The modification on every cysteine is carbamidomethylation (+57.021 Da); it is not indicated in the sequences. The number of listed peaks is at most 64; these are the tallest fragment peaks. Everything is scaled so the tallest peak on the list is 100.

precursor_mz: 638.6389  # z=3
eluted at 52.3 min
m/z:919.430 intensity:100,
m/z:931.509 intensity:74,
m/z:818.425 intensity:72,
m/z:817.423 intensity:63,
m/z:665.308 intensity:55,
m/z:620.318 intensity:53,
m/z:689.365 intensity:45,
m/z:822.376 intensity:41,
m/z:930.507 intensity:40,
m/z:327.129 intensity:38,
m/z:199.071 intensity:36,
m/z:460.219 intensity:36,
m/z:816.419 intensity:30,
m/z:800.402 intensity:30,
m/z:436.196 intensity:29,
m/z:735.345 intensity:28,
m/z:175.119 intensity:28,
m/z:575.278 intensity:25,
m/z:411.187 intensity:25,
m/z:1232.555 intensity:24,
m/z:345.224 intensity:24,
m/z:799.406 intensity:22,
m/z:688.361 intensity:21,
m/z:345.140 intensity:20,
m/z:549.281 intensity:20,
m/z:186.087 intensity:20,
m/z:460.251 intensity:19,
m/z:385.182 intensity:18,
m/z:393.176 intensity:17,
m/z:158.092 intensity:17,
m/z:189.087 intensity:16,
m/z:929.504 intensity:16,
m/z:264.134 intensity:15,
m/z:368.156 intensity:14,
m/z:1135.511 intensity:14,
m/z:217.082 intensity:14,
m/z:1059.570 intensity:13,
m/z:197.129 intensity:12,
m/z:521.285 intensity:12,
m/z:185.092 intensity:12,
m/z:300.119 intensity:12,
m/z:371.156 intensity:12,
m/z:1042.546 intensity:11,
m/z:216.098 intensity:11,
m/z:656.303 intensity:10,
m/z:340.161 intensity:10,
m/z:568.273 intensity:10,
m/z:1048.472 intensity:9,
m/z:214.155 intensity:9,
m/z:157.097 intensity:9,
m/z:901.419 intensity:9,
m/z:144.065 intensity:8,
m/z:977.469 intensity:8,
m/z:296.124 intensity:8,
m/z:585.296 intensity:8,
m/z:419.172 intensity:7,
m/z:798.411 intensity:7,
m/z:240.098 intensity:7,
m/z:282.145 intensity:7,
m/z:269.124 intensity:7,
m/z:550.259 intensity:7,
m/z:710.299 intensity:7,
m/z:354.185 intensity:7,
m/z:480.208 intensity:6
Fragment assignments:
y1: 175.12
y3: 436.20
y4: 549.28
y5: 620.32
y6: 735.35
y7: 822.38
y8: 919.43
y8 2+: 460.22
y9: 1048.47
y10: 1135.51
y11: 1232.56
y12 2+: 665.31
b2: 186.09
b5: 385.18
b7: 585.30
y3-NH3: 419.17
y8-H2O: 901.42
y12-H2O 2+: 656.30
b3-NH3: 240.10
b5-NH3: 368.16
b7-NH3: 568.27
b11-H2O: 977.47
a2: 158.09
internal SPP-H2O: 264.13
internal SPP: 282.15
internal PSD: 300.12
internal PSDA: 371.16
internal PPSE: 411.19
Best match: NAAGAISPPSEPSDAITCR
P(correct): 0.99
Close rivals: none found
Modified residues: only the fixed ones; Formula: C78H128N24O30S; Calculated monoisotopic mass: 1912.8949 Da; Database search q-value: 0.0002; Order taken from the database: N1-A2, A3-A5, I6-S7, T17-C18

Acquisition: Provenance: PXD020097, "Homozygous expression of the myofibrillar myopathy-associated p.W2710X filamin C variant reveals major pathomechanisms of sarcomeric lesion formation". The sample under study is from Mus musculus. Sample details: material: soleus muscle fiber sarcoplasm, laser-microdissected; extract: tryptic digest. The protease here was trypsin. The spectra were recorded on Q Exactive.